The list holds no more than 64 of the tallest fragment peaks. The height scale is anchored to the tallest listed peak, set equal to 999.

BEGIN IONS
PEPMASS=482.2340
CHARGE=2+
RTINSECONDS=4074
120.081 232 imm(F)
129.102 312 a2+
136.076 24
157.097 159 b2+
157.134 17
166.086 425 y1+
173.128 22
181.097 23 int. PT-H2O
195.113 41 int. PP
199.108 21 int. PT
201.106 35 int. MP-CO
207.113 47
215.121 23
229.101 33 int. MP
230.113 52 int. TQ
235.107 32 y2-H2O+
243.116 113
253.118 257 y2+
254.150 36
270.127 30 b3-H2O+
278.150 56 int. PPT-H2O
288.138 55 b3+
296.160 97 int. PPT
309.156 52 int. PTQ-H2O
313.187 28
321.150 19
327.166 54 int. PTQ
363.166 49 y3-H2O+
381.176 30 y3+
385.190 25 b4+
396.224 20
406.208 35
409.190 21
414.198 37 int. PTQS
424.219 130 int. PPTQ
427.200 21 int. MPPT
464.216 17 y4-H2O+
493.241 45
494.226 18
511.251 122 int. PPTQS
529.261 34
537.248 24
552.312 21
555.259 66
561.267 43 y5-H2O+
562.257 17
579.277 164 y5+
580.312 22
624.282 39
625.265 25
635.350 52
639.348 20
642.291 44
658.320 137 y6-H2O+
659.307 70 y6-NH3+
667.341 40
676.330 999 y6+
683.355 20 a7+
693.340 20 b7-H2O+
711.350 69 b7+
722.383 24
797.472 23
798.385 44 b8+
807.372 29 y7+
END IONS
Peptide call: GVMPPTQSF (near certain)
Mods: none | Formula: C43H66N10O13S | Error: +0.3 ppm | Share of listed intensity explained: 81% | Protein's organism: Homo sapiens | Order not shown by the fragments: G1-V2, P5-T6

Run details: Species of origin: Homo sapiens. Sample conditions: extract: HLA-I bound peptides (immunoprecipitation). Which protease was used? None; the peptides were measured undigested. Data were collected with HCD fragmentation on Orbitrap Fusion Lumos.